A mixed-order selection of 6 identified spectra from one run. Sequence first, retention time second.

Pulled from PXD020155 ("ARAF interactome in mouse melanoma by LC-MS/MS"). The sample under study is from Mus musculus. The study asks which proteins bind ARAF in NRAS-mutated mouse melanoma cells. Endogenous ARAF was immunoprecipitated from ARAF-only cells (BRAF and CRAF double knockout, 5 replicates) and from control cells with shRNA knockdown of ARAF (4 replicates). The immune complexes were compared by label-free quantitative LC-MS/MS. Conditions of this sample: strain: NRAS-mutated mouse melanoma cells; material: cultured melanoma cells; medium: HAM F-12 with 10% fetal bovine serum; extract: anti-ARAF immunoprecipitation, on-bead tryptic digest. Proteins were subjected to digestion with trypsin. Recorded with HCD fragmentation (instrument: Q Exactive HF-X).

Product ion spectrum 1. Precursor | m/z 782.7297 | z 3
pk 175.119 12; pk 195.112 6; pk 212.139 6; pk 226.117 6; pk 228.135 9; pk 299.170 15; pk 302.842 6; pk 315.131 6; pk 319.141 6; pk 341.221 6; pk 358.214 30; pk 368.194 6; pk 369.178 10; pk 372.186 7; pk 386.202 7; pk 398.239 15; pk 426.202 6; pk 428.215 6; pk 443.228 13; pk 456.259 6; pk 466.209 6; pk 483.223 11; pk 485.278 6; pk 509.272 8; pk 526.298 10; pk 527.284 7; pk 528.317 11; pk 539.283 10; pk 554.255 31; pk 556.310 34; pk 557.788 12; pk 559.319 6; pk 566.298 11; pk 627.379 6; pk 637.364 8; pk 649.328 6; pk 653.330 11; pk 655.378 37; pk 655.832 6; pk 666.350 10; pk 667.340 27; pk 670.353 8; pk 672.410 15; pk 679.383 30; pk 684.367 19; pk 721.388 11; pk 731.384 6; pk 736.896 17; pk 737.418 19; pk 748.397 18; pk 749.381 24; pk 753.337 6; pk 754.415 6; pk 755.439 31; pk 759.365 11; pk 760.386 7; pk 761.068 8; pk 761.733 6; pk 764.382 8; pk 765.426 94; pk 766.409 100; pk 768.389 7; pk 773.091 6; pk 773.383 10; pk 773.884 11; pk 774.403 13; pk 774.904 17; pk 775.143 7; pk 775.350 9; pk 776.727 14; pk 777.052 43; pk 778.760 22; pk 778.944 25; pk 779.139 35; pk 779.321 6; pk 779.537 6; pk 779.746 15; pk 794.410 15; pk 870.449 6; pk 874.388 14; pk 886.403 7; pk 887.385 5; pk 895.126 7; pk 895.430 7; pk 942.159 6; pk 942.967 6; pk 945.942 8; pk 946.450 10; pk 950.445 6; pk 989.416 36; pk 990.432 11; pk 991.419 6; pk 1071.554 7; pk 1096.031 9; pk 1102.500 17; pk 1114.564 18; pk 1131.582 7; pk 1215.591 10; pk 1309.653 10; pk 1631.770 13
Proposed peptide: RAVETSDDDLIPFGDRPTVSR (0.99)
Labelled peaks:
mz,ion
175.12,y1
358.21,y6++
456.26,b4
557.79,y10-NH3++
559.32,y5
566.30,y10++
679.38,y12++
736.90,y13++
759.37,b7
776.73,parent-H2O+++
777.05,parent-NH3+++
794.41,y14++
870.45,y8-NH3
874.39,b8
895.43,y16++
942.97,b17++
989.42,b9
1102.50,b10
1114.56,y10-NH3
1131.58,y10
1215.59,b11
1631.77,b15
Elution time: 54.1 minutes

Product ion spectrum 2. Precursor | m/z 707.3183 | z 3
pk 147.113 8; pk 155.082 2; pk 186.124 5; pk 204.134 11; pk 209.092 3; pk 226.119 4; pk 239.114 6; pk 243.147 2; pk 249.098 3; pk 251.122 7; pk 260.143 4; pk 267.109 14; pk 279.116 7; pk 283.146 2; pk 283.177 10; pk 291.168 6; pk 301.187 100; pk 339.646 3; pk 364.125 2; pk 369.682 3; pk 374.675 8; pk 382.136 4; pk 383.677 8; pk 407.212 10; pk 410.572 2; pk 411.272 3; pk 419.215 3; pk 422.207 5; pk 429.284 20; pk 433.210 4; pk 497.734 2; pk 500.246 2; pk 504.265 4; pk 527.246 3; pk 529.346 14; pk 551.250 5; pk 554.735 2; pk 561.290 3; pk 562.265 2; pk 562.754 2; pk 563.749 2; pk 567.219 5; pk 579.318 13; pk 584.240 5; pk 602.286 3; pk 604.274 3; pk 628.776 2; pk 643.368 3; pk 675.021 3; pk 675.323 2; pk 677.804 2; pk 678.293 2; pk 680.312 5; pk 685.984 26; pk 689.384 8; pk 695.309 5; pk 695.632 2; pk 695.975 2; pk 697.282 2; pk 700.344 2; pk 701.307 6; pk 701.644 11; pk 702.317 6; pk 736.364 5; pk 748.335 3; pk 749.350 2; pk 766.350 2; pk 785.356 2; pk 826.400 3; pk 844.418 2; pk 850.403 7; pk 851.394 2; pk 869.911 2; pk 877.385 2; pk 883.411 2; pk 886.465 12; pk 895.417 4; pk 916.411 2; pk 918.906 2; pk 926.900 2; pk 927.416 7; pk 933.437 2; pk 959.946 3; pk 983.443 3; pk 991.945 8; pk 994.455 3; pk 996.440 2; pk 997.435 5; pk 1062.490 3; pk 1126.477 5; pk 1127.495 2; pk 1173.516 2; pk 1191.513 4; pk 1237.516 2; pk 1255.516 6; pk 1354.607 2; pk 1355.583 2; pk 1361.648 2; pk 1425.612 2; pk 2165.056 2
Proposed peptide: HEDANKAVEEM(+15.99)NGKEMSGK (0.99)
Labelled peaks:
mz,ion
147.11,y1
186.12,y2-H2O
204.13,y2
239.11,a2
249.10,b2-H2O
267.11,b2
291.17,y3
339.65,b6-NH3++
364.13,b3-H2O
374.68,b7-H2O++
382.14,b3
383.68,b7++
422.21,y4
433.21,b8++
497.73,b9++
551.25,y5
554.74,y10-H2O++
562.27,b10++
563.75,y10++
567.22,b5
677.80,y12++
678.29,b6-NH3
685.98,parent-CH4SO+++
695.31,b6
701.31,parent-H2O+++
701.64,parent-NH3+++
736.36,y7
748.34,b7-H2O
766.35,b7
785.36,b14++
850.40,y8
869.91,y16++
918.91,y17-NH3++
927.42,y17++
959.95,y18-CH4SO++
983.44,y18-NH3++
991.95,y18++
994.46,b9
997.44,y9
1062.49,y10-CH4SO
1126.48,y10
1237.52,y11-H2O
1255.52,y11
1354.61,y12
1425.61,y13
Elution time: 19.6 minutes

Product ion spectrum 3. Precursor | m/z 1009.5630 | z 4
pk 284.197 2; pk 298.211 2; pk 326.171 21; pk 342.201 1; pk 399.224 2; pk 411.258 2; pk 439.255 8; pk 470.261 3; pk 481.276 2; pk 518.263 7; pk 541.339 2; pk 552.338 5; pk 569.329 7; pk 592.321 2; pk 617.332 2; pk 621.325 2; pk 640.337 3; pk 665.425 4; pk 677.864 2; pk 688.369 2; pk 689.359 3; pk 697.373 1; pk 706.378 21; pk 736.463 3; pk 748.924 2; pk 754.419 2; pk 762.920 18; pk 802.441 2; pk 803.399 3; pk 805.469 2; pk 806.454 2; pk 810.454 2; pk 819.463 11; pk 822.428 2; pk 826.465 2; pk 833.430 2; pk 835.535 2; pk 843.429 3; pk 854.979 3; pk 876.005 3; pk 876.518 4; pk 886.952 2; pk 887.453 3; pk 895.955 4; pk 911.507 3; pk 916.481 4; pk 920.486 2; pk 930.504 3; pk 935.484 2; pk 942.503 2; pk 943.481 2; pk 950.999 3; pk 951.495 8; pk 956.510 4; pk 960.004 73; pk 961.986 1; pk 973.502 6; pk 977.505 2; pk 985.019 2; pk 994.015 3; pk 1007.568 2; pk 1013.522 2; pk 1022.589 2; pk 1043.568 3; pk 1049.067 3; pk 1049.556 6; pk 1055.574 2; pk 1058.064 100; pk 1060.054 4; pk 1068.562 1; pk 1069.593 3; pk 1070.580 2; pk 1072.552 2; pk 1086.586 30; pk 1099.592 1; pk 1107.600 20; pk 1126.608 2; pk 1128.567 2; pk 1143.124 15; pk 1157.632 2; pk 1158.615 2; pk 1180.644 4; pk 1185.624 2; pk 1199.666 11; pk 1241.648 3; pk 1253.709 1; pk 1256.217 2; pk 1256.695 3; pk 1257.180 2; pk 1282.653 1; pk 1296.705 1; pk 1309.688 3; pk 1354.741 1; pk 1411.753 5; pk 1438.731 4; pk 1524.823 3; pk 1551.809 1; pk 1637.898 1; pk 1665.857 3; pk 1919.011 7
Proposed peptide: GILDAVKEM(+15.99)IPLDLLLAVPVPGVNIEEHLQLRQEEK (0.99)
Labelled peaks:
mz,ion
284.20,b3
298.21,int. LLA
326.17,int. PLD
342.20,int. ILD
399.22,b4
439.26,int. IPLD
470.26,b5
481.28,int. PGVNI
518.26,int. KEM(+15.99)I
552.34,int. PLDLL
569.33,b6
592.32,b11++
640.34,y16+++
665.43,int. PLDLLL
689.36,y5
697.37,b13-H2O++
706.38,b13++
762.92,b14++
802.44,y6
810.45,b15-H2O++
819.46,b15++
826.47,b8
833.43,y13++
876.01,b16++
930.50,y7
951.00,y16-H2O++
951.50,y16-NH3++
960.00,y16++
973.50,b9
1022.59,b10-CH4SO
1049.07,y18-H2O++
1049.56,y18-NH3++
1058.06,y18++
1068.56,b10-H2O
1070.58,y28+++
1086.59,b10
1107.60,y19++
1143.12,y20++
1180.64,y9
1199.67,y21++
1309.69,y10
1411.75,b13
1438.73,y11
1524.82,b14
1551.81,y12
1637.90,b15
1665.86,y13
1919.01,y16
Elution time: 105.5 minutes

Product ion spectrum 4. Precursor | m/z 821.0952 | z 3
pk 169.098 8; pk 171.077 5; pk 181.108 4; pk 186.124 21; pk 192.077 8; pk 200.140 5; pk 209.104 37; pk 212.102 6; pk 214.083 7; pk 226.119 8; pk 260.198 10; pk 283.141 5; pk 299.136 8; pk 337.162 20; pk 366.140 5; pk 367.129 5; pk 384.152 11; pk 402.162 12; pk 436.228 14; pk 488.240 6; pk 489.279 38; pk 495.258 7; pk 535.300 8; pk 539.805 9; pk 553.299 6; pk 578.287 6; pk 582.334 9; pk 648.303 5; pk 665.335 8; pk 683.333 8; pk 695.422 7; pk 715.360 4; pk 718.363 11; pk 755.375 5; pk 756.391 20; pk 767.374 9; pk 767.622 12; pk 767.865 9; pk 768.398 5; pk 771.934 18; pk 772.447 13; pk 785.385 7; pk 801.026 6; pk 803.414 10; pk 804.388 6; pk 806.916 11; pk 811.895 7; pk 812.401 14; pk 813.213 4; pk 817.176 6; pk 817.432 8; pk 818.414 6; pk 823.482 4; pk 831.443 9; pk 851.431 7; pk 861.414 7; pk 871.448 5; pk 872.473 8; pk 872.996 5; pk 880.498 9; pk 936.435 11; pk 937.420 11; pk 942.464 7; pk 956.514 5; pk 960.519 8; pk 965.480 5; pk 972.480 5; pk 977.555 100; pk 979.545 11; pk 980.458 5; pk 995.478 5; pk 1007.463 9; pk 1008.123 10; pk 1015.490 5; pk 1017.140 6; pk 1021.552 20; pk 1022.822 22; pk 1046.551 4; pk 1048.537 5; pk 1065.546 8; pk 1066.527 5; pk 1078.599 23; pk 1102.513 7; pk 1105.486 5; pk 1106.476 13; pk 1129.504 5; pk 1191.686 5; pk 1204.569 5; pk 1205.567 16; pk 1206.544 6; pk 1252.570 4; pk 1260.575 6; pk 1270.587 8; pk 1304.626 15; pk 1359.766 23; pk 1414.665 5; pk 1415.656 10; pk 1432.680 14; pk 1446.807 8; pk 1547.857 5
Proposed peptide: GSSSTPNSPVTSPALTPGQINAHLK (0.99)
Labelled peaks:
mz,ion
214.08,b3-H2O
260.20,y2
283.14,int. PGQ
299.14,int. PNS
402.16,b5-H2O
436.23,int. INAH
489.28,y9++
495.26,int. PNSPV
539.81,y10++
553.30,int. PVTSPA
582.33,y5
695.42,y6
823.48,y7
880.50,y8
960.52,y9-NH3
977.56,y9
1021.55,y20++
1078.60,y10
1102.51,b12
1191.69,y11
1252.57,b14-H2O
1270.59,b14
1359.77,y13
1446.81,y14
1547.86,y15
Elution time: 55.4 minutes

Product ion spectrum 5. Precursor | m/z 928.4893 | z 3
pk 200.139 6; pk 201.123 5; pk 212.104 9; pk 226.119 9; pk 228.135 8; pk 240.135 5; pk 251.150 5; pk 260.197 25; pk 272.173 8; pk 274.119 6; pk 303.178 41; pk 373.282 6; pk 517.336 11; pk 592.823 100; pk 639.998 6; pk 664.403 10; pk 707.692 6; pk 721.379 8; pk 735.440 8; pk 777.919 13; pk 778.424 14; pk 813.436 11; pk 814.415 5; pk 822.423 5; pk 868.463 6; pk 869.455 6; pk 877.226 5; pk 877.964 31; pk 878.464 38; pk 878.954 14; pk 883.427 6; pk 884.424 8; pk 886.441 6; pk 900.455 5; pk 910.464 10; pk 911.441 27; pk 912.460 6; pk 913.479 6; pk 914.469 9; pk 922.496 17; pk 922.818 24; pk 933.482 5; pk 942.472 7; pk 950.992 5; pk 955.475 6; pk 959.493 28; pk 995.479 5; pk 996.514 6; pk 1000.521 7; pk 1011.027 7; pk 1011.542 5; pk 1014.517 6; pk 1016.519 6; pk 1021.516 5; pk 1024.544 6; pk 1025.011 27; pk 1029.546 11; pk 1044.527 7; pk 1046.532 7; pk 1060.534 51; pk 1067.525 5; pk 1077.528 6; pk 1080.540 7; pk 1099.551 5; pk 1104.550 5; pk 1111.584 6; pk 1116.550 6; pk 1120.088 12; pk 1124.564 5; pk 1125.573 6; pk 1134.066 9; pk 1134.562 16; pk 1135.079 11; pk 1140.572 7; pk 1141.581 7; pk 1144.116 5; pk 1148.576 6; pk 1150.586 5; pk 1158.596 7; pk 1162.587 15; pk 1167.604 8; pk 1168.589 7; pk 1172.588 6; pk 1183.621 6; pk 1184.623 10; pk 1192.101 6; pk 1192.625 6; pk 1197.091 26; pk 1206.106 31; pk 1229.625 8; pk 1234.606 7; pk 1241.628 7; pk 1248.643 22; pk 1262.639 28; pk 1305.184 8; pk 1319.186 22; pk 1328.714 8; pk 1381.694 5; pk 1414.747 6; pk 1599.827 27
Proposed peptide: RELVTNRTVDWALAEYMAFGSLLK (0.99)
Labelled peaks:
mz,ion
201.12,int. VT
260.20,y2
373.28,y3
517.34,y5
592.82,b10++
664.40,y6
721.38,b12++
735.44,y7
777.92,b13++
778.42,b13++ 13C
813.44,b14++
869.46,b15-NH3++
877.96,b15++
878.46,b15++ 13C
922.50,parent-H2O+++
922.82,parent-NH3+++
950.99,b16-NH3++
959.49,b16++
1011.54,y9-H2O
1025.01,b17++
1029.55,y9
1060.53,b18++
1134.07,b19++
1134.56,b19++ 13C
1135.08,y20-NH3++
1140.57,y10-H2O
1141.58,y10-H2O 13C
1158.60,y10
1162.59,b20++
1167.60,b10-NH3
1197.09,b21-H2O++
1206.11,b21++
1229.63,y11
1262.64,b22++
1305.18,y23-H2O++
1319.19,b23++
1599.83,y14
Elution time: 96.8 minutes

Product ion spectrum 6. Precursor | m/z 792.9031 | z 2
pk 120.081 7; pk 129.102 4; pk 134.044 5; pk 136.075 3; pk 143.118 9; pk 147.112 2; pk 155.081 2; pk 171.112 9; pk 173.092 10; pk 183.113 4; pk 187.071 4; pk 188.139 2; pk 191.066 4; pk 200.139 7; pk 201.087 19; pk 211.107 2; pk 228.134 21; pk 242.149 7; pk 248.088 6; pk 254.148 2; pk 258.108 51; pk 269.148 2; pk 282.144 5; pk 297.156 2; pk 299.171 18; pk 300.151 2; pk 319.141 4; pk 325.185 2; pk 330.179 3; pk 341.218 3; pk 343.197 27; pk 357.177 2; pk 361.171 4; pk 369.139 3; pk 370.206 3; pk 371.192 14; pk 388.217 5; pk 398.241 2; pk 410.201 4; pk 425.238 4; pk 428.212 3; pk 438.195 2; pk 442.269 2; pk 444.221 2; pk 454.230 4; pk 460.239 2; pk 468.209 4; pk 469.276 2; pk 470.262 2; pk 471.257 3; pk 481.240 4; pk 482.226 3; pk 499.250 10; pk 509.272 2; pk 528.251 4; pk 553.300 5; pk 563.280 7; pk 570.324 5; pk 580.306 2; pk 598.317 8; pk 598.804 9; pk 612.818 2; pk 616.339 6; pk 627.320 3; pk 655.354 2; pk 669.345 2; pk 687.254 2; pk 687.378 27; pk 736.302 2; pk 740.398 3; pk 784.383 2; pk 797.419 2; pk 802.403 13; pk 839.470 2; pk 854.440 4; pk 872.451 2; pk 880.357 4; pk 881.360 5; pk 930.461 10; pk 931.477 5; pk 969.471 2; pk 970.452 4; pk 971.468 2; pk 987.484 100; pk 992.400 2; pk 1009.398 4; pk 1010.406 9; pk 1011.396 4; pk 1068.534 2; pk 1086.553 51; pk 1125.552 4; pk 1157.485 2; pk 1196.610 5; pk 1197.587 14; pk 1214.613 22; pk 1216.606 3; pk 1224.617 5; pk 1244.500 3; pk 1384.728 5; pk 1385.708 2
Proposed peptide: AEGLQVGQDARVLGGD (0.99)
Labelled peaks:
mz,ion
134.04,y1
143.12,int. GL-CO
171.11,int. GL
173.09,a2
187.07,int. EG
191.07,y2
200.14,int. QV-CO
201.09,b2
228.13,int. QV
242.15,int. LQ
248.09,y3
258.11,b3
299.17,int. GLQ
341.22,int. LQV
343.20,a4
361.17,y4
371.19,b4
398.24,int. GLQV
428.21,int. EGLQ
460.24,y5
471.26,a5
481.24,b5-H2O
482.23,b5-NH3
499.25,b5
563.28,b11++
570.32,a6
580.31,b6-H2O
598.32,b6
598.80,y12-H2O++
612.82,b12++
616.34,y6
687.38,y7
784.38,parent-NH3++
802.40,y8
930.46,y9
970.45,y10-NH3
987.48,y10
1068.53,y11-H2O
1086.55,y11
1125.55,b11
1196.61,y12-H2O
1197.59,y12-NH3
1214.61,y12
1384.73,y14
Elution time: 58.0 minutes